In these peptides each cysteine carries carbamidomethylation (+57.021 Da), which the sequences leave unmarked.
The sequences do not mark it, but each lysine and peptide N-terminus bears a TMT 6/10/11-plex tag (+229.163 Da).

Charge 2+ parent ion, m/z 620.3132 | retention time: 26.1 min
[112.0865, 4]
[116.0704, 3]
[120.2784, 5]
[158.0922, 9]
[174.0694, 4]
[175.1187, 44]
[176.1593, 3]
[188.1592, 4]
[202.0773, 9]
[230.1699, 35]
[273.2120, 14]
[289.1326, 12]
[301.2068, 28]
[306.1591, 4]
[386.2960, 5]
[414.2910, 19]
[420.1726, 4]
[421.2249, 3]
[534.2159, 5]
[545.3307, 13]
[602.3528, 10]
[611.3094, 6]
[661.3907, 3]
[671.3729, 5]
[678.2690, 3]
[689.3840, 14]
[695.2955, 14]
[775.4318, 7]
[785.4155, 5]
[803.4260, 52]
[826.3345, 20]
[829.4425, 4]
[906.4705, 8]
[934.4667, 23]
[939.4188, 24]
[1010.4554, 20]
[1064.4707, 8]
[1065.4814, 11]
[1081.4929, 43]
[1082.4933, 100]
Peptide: ALMGSNMMR
Confidence in the match: almost certain, 99%
Calculated mass: 1238.6137 Da; Error: -1.5 ppm; Matched intensity: 64%; Cleavages seen: 8 of 8; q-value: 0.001; Measured neutral mass: 1238.612 Da
Annotation:
175.1187: y1
306.1591: y2
695.2955: y6
826.3345: y7
939.4188: y8
301.2068: b1
414.2910: b2
545.3307: b3
602.3528: b4
689.3840: b5
803.4260: b6
934.4667: b7
158.0922: y1-17
289.1326: y2-17
420.1726: y3-17
534.2159: y4-17
678.2690: y6-17
671.3729: b5-18
785.4155: b6-18
273.2120: a1
386.2960: a2
661.3907: a5
775.4318: a6
906.4705: a7
611.3094: precursor-18^2+
112.0865: imm R-17
230.1699: cleaved tag

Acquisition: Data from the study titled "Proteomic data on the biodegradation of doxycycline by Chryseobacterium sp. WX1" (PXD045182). Source organism: Chryseobacterium sp. P567. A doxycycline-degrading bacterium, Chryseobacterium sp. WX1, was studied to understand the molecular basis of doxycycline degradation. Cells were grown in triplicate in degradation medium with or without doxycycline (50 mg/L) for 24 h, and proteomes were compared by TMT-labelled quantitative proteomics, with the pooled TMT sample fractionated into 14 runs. Sample conditions: strain: WX1; material: cells; time: 24 h; medium: doxycycline degradation medium. The protease here was trypsin. Acquired on Orbitrap Exploris 480 with HCD.